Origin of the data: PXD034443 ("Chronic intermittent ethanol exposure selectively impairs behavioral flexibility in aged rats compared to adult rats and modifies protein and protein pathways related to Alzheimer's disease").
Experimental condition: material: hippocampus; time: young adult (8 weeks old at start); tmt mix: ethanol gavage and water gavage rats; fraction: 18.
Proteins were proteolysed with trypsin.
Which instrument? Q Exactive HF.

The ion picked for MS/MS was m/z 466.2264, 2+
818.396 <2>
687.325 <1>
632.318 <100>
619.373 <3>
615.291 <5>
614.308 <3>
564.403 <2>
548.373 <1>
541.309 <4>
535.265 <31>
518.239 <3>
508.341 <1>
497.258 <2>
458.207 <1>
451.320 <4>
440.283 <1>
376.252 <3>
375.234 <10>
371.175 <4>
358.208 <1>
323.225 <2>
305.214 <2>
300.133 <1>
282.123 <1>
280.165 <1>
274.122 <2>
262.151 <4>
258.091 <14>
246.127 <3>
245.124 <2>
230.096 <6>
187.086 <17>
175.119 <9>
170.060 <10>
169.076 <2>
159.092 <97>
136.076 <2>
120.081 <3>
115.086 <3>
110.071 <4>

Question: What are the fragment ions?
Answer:
175.12	y1
262.15	y2
375.23	y3
535.27	y4
632.32	y5
818.40	y6
300.13	b2
245.12	y2-NH3
358.21	y3-NH3
518.24	y4-NH3
614.31	y5-H2O
615.29	y5-NH3
282.12	b2-H2O
230.10	internal-PC[Carbamidomethyl]-CO
246.13	internal-C[Carbamidomethyl]I-CO
258.09	internal-PC[Carbamidomethyl]
274.12	internal-C[Carbamidomethyl]I
371.18	internal-PC[Carbamidomethyl]I
458.21	internal-PC[Carbamidomethyl]IS
159.09	W immonium

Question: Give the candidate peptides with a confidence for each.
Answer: [Acetyl]-AWPC[Carbamidomethyl]ISR, probability 0.99

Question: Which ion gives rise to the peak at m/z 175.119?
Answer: Assignment for m/z 175.119: y1, i.e. the last residue (R), charge 1+.

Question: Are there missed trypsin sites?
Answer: Zero missed sites.

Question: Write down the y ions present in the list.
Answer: y1, y2, y3, y4, y5 and y6.